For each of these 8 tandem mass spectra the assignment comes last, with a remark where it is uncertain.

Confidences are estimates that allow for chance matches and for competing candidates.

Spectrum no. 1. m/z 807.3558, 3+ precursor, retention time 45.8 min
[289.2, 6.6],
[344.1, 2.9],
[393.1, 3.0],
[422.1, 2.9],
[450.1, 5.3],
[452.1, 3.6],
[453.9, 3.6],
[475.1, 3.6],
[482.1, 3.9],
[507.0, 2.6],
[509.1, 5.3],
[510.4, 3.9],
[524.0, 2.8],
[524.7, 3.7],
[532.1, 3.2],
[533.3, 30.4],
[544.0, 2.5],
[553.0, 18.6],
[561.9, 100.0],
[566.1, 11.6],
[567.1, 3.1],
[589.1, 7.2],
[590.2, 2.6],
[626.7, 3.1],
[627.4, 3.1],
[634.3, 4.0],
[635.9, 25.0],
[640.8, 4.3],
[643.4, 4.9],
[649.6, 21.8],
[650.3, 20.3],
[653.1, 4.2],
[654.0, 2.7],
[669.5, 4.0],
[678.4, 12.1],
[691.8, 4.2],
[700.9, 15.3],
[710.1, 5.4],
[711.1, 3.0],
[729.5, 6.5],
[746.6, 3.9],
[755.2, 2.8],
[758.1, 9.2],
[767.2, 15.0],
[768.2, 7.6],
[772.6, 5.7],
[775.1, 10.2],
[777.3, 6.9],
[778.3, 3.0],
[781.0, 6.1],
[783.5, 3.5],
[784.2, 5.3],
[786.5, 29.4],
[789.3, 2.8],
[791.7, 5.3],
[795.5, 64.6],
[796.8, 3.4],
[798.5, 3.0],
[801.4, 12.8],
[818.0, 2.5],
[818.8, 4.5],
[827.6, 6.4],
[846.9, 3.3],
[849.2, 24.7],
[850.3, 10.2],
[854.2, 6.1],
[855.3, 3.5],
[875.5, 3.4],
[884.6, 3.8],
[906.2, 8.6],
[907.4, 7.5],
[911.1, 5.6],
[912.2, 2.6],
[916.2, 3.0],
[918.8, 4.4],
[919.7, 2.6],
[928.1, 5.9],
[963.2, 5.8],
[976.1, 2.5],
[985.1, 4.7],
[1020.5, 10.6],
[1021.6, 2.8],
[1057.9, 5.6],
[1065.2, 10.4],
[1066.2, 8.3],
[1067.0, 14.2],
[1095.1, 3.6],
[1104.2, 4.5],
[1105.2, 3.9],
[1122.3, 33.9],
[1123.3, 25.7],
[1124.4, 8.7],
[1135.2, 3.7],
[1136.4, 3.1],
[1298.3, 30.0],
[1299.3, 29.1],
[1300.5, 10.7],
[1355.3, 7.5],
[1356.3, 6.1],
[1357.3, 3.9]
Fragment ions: y4 = 452.1 | y5 +G = 509.1 | y6 +G = 566.1 | y7 +S = 653.1 | y8 +G = 710.1 | y9 +G = 767.2 | y10 +S = 854.2 | y11 +G = 911.1 | y13 +PG = 1065.2 | y13 2+ = 533.3 | y14 +G = 1122.3 | y14 2+ = 561.9 | y16 2+ +N[Deamidated]Y = 700.9 | y18 2+ +GG = 758.1 | y19 2+ +G = 786.5 | y21 2+ +PY = 916.2 | b2 +[TMT6plex]-NM = 475.1 | b3 +G = 532.1 | b4 +G = 589.1 | b6 +PY = 849.2 | b7 +G = 906.2 | b8 +G = 963.2 | b10 +GN[Deamidated] = 1135.2 | b11 +Y = 1298.3 | b11 2+ = 649.6 | b12 +G = 1355.3 | b12 2+ = 678.4 | b15-H2O 2+ or b15-NH3 2+ = 775.1 | precursor-H2O 3+ = 801.4 | y6 isotope = 567.1 | b4 isotope = 590.2 | y8 isotope = 711.1 | y9 isotope = 768.2 | b6 isotope = 850.3 | y10 isotope = 855.3 | y11 isotope = 912.2 | y13 isotope = 1066.2 | b10 isotope = 1136.4 | b11 isotope = 1299.3 | b12 isotope = 1356.3
Putative peptide: [TMT6plex]-NMGGPYGGGN[Deamidated]YGPGGSGGSGGYGGR 0.90
Formula: C98[13C]4H147N30[15N]O36S | Error: +0.2 ppm | Bonds covered: 18 of 24 | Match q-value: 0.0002 | Observed mass: 2419.046 Da | Stretches of unproven order: N1-M2, P5-Y6, P13-G14, Y22-R25

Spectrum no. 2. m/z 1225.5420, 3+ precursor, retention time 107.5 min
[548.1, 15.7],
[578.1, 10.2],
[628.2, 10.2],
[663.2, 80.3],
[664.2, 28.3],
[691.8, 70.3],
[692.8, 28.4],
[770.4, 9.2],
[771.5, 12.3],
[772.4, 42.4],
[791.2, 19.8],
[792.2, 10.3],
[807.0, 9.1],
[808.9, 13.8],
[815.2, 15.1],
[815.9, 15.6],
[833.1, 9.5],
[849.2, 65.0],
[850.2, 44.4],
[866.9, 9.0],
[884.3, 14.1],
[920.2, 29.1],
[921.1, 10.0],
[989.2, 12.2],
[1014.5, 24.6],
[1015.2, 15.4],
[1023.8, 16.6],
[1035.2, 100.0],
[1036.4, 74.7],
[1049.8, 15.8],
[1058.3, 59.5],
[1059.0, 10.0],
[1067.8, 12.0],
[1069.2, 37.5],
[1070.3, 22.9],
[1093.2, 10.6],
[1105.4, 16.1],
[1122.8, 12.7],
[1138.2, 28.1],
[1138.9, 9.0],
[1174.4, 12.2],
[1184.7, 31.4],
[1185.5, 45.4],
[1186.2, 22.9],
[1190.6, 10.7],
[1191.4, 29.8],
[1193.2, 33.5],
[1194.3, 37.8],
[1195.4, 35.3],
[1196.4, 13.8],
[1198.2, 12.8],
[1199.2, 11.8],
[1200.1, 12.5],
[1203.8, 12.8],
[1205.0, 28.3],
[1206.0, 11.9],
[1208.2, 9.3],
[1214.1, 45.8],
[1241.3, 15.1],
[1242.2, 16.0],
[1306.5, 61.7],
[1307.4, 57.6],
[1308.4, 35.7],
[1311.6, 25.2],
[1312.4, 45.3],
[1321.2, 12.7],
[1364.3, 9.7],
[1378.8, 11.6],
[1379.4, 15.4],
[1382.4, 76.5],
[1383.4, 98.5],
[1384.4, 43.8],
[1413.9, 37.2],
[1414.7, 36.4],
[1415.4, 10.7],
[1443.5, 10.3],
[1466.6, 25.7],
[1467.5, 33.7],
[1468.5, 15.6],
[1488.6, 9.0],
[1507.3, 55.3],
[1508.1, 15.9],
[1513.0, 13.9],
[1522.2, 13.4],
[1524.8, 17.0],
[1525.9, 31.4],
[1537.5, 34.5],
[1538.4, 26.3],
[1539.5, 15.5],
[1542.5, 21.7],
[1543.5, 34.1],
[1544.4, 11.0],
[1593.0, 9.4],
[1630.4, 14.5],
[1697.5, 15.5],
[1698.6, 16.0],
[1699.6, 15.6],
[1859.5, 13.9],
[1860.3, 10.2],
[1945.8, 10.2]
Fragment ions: y3 +GDK[TMT6plex] = 548.1 | y4 +N[Deamidated] = 663.2 | y5 +W = 849.2 | y6 +W = 1035.2 | y7 +Y = 1198.2 | y9 +PS = 1382.4 | y9 2+ = 691.8 | y10 +C[Carbamidomethyl] = 1542.5 | y11 2+ +S = 815.2 | y14 2+ +C[Carbamidomethyl]ST = 989.2 | y15 2+ +C[Carbamidomethyl] = 1069.2 | y17 2+ +C[Carbamidomethyl]A = 1184.7 | y18 2+ +L = 1241.3 | b4 = 628.2 | b5 +Y = 791.2 | b8 +EC[Carbamidomethyl]I = 1193.2 | b9 +L = 1306.5 | b10 +C[Carbamidomethyl] = 1466.6 | b11 +A = 1537.5 | b12 +C[Carbamidomethyl] = 1697.5 | b21 2+ = 1413.9 | b20-H2O 2+ = 1311.6 | b6 or b13-H2O 2+ = 920.2 | y4 isotope = 664.2 | b5 isotope = 792.2 | y5 isotope = 850.2 | y6 isotope = 1036.4 | y7 isotope = 1199.2 | b9 isotope = 1307.4 | b11 isotope = 1538.4 | b12 isotope = 1698.6
Putative peptide: [TMT6plex]-LDGLYEC[Carbamidomethyl]ILC[Carbamidomethyl]AC[Carbamidomethyl]C[Carbamidomethyl]STSC[Carbamidomethyl]PSYWWN[Deamidated]GDK[TMT6plex] 0.98
Formula: C153[13C]8H238N36[15N]2O50S5 | Error: -0.5 ppm | Bonds covered: 15 of 25 | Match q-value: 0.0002 | Observed mass: 3673.604 Da | Stretches of unproven order: L1-L4, E6-I8, C13-T15, P18-S19, G24-K26

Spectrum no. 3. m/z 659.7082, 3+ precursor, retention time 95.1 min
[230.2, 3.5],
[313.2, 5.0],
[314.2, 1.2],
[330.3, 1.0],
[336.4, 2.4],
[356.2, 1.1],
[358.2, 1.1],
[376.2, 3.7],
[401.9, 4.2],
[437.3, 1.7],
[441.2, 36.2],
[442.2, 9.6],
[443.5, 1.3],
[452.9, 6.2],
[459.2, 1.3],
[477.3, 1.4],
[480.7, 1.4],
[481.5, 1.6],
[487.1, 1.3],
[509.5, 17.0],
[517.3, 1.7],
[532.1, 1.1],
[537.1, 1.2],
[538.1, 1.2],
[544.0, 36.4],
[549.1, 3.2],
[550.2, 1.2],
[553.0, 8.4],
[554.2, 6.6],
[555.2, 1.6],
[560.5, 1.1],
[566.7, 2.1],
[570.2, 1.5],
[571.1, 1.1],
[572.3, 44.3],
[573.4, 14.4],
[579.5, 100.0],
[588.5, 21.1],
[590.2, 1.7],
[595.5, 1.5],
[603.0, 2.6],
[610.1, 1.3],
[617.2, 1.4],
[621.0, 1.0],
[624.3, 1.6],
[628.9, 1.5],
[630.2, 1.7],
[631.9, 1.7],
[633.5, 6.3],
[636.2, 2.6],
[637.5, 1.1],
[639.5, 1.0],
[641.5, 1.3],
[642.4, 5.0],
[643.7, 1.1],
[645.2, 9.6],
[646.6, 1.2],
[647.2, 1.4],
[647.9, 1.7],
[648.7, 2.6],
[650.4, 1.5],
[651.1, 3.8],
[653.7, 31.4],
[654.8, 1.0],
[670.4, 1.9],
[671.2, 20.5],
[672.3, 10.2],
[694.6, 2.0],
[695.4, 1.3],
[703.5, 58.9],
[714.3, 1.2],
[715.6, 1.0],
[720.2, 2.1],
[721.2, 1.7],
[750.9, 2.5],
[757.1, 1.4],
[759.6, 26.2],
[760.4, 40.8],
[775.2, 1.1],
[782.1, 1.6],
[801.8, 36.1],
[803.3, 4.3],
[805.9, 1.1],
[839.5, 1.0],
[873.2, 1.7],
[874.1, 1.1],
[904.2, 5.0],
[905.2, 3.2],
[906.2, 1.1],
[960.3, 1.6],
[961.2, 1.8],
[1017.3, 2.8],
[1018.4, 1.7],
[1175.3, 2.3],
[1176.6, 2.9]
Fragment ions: none made
Putative peptide: unidentified
Observed mass: 1976.103 Da

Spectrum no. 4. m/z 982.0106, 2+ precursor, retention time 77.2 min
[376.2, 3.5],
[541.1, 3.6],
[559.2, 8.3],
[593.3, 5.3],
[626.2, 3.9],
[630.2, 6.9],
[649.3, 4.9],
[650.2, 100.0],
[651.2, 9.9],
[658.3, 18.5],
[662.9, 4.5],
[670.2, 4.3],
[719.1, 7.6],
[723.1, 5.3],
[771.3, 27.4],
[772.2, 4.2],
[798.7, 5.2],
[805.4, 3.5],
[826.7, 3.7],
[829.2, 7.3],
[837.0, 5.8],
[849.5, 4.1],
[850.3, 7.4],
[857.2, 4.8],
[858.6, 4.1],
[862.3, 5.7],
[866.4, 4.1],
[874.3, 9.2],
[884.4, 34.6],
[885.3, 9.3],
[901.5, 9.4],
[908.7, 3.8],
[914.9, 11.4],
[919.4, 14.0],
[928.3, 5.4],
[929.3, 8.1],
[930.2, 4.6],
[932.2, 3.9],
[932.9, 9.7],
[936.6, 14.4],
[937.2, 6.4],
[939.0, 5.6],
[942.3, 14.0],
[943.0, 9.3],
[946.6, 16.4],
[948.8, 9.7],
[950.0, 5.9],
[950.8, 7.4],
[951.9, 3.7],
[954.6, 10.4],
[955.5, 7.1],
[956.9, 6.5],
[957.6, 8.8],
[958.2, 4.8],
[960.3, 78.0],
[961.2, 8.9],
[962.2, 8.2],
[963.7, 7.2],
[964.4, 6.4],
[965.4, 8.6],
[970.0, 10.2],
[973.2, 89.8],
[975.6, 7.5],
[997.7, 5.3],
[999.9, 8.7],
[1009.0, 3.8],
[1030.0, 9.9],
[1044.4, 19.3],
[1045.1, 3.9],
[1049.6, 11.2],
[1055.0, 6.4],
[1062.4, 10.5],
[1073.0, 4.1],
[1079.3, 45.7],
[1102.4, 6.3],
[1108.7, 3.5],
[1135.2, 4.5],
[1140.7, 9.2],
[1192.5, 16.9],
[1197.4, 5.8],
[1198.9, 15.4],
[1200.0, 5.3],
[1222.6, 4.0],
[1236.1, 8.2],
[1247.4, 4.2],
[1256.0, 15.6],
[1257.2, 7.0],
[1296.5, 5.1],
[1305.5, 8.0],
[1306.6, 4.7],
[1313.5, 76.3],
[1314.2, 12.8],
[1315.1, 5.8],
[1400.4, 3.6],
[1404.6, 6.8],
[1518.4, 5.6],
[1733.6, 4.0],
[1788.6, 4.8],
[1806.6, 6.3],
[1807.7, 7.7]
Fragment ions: y1 +K[TMT6plex] = 376.2 | y3 +C[Carbamidomethyl]G = 593.3 | y4 +G = 650.2 | y6 +PN[Deamidated] = 862.3 | y7 +G = 919.4 | y8 +C[Carbamidomethyl] = 1079.3 | y9 +I = 1192.5 | y10 +L = 1305.5 | y11 +V = 1404.6 | b4 = 559.2 | b5 +V = 658.3 | b6 +L = 771.3 | b7 +I = 884.4 | b8 +C[Carbamidomethyl] = 1044.4 | b11 +GPN[Deamidated] = 1313.5 | y8-NH3 = 1062.4 | b7-H2O = 866.4 | b11-NH3 = 1296.5 | a5 = 630.2 | precursor-H2O 2+ = 973.2 | y4 isotope = 651.2 | b6 isotope = 772.2 | b7 isotope = 885.3 | y10 isotope = 1306.6
Putative peptide: [TMT6plex]-SGANVLIC[Carbamidomethyl]GPN[Deamidated]GC[Carbamidomethyl]GK[TMT6plex] 0.99
Formula: C76[13C]8H141N21[15N]2O26S2 | Error: -0.1 ppm | Bonds covered: 9 of 14 | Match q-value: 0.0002 | Observed mass: 1962.007 Da | Stretches of unproven order: S1-N4, P10-N11, C13-G14

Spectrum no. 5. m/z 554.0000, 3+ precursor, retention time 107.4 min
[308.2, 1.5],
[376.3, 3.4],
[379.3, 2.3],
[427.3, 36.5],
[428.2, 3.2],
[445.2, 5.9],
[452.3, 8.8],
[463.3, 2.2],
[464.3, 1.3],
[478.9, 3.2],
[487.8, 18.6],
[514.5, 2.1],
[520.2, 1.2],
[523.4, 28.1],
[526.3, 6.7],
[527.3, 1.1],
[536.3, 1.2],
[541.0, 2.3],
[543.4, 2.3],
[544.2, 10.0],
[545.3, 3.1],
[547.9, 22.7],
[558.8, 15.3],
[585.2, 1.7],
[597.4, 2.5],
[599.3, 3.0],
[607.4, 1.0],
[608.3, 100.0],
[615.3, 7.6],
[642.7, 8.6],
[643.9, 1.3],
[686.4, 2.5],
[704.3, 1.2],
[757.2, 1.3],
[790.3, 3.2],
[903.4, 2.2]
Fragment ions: none made
Putative peptide: not identified
Observed mass: 1658.978 Da

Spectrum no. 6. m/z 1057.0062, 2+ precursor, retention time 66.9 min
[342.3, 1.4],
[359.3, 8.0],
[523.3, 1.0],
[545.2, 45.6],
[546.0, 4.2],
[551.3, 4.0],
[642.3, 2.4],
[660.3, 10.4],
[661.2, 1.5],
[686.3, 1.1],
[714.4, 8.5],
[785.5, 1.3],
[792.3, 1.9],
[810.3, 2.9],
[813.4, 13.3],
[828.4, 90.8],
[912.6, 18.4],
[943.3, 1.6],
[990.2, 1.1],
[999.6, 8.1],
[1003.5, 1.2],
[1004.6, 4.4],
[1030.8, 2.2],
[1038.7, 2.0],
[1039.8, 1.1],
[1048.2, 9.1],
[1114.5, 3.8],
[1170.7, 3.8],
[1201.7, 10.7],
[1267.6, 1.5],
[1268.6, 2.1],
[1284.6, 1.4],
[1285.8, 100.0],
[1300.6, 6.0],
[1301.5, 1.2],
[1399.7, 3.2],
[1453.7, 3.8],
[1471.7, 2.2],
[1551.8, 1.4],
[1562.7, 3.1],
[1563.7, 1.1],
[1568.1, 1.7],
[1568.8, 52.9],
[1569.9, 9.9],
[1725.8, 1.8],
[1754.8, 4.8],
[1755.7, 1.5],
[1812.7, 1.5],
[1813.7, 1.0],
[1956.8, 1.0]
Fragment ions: y3 +PSR = 359.3 | y5 +GE = 545.2 | y6 +N[Deamidated] = 660.3 | y8 +PA = 828.4 | y11 +GND = 1114.5 | y12 +S = 1201.7 | y13 +V = 1300.6 | y14 +V = 1399.7 | y15 +Y = 1562.7 | b3 +[TMT6plex]-ASY = 551.3 | b4 +Y = 714.4 | b5 +V = 813.4 | b6 +V = 912.6 | b7 +S = 999.6 | b9 +GN = 1170.7 | b10 +D = 1285.8 | b12 +PA = 1453.7 | b13 +N[Deamidated] = 1568.8 | b15 +GE = 1754.8 | y6-H2O = 642.3 | y8-H2O = 810.3 | b10-H2O = 1267.6 | b10-NH3 = 1268.6 | b13-NH3 = 1551.8 | precursor-H2O 2+ = 1048.2 | y5 isotope = 546.0 | y6 isotope = 661.2 | y13 isotope = 1301.5 | y15 isotope = 1563.7 | b13 isotope = 1569.9 | b15 isotope = 1755.7
Putative peptide: [TMT6plex]-ASYYVVSGNDPAN[Deamidated]GEPSR 0.99
Formula: C88[13C]4H138N23[15N]O33 | Error: +0.7 ppm | Bonds covered: 10 of 17 | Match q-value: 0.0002 | Observed mass: 2111.998 Da | Stretches of unproven order: A1-Y3, G8-N9, P11-A12, G14-E15, P16-R18

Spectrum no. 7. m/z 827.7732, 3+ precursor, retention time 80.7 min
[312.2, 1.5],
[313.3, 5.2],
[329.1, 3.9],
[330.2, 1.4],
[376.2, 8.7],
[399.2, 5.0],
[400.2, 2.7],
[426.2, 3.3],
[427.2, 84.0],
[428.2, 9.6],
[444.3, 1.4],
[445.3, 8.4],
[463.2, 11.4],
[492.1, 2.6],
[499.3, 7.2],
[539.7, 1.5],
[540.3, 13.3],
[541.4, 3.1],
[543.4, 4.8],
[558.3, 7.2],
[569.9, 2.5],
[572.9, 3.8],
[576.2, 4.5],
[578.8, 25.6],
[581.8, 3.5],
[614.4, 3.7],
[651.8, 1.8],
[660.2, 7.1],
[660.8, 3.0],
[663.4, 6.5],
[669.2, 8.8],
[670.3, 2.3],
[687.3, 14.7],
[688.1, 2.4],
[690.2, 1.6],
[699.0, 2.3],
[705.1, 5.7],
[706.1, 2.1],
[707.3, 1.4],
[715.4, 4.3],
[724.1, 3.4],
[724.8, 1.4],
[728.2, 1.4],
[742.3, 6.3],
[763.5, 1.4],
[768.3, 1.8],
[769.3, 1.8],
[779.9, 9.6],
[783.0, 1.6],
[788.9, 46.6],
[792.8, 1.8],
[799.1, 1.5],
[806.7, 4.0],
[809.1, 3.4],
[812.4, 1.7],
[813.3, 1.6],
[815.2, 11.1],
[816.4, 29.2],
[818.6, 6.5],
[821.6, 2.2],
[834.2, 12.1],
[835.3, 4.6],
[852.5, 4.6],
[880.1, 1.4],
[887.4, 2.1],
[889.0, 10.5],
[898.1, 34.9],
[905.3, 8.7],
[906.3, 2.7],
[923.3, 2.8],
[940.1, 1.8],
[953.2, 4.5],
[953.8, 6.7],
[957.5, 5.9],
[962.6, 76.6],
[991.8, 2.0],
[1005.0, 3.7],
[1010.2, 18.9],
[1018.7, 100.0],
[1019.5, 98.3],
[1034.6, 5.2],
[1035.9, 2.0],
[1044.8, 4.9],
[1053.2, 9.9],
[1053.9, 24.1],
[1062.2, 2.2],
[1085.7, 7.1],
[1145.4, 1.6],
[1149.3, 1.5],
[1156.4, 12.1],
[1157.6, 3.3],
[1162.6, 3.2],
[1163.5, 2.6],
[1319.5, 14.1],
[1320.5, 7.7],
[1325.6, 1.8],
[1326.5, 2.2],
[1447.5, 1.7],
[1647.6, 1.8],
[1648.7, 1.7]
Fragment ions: none made
Putative peptide: not identified
Observed mass: 2480.298 Da

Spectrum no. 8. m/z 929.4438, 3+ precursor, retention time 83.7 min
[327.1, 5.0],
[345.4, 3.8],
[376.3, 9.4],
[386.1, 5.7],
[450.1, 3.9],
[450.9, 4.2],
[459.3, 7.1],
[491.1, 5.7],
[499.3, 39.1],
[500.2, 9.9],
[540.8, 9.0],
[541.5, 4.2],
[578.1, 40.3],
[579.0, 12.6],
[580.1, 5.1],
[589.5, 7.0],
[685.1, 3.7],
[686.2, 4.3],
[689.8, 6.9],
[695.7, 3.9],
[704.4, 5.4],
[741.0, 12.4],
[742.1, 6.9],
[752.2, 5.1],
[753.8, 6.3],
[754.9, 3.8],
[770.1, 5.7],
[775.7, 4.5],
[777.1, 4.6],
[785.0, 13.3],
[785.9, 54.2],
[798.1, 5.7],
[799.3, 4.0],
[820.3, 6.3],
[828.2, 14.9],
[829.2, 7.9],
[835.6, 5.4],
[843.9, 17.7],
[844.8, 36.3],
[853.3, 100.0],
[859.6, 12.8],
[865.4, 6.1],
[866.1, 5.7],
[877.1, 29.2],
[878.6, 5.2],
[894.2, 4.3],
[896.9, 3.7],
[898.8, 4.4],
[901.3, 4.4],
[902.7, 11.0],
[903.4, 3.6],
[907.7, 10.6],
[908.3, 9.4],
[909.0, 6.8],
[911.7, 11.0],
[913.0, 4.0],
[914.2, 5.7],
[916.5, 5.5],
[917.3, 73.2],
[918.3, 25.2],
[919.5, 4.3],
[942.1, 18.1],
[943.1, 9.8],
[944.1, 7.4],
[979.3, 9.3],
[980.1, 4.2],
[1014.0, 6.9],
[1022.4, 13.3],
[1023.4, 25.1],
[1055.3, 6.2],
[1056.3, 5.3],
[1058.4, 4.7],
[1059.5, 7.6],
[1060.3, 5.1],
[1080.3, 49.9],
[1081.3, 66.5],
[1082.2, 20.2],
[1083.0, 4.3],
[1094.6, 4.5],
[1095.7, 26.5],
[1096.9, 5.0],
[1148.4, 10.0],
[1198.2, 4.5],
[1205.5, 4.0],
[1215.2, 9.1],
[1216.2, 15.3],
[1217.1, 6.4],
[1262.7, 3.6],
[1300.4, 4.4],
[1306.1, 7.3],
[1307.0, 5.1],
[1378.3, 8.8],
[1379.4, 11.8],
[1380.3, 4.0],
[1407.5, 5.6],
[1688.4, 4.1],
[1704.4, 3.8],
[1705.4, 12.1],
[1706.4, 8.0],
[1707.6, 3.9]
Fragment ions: y4 = 491.1 | y5 +S = 578.1 | y6 +Y = 741.0 | y7 +S = 828.2 | y8 +N = 942.1 | y9 +L = 1055.3 | y10 +C[Carbamidomethyl] = 1215.2 | y11 +Y = 1378.3 | y11 2+ = 689.8 | y14 +PTQ[Deamidated] = 1705.4 | y14 2+ = 853.3 | b2 +[TMT6plex]-GV = 386.1 | b3 +I = 499.3 | b6 +PSS = 770.1 | b7 +F = 917.3 | b8 +Y = 1080.3 | b8 2+ = 540.8 | b11 +PTQ[Deamidated] = 1407.5 | b12 2+ +Y = 785.9 | b15 2+ +C[Carbamidomethyl]LN = 979.3 | b16 2+ +S = 1023.4 | b18 2+ +YS = 1148.4 | b19 2+ +D = 1205.5 | b21 2+ +NS = 1306.1 | b6-H2O = 752.2 | y14-NH3 2+ or y14-H2O 2+ = 844.8 | y18 2+ or b17-H2O 2+ = 1095.7 | b3 isotope = 500.2 | y5 isotope = 579.0 | y6 isotope = 742.1 | y7 isotope = 829.2 | b7 isotope = 918.3 | y8 isotope = 943.1 | y14 isotope = 1706.4
Putative peptide: [TMT6plex]-GVIPSSFYPTQ[Deamidated]YC[Carbamidomethyl]LNSYSDNSR at M+1 0.70; alternatively [TMT6plex]-GVIPSSFYPTQYC[Carbamidomethyl]LNSYSDNSR at M+2 0.15; alternatively [TMT6plex]-GVIPSSFYPTQYC[Carbamidomethyl]LN[Deamidated]SYSDNSR at M+1 0.05
The extra dalton could be deamidation or an isotope peak.
Observed mass: 2785.310 Da (M+1 peak)

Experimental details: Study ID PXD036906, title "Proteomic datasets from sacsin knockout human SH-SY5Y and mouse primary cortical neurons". The sample was obtained from Mus musculus. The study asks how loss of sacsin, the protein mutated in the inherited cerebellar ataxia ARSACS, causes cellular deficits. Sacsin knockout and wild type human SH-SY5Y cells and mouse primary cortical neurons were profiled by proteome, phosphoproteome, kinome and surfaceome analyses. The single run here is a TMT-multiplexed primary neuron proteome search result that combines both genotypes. Protein digestion was performed with trypsin. Fragment ions were generated by CID. Fragment masses are of low resolution, good to about 0.5 m/z.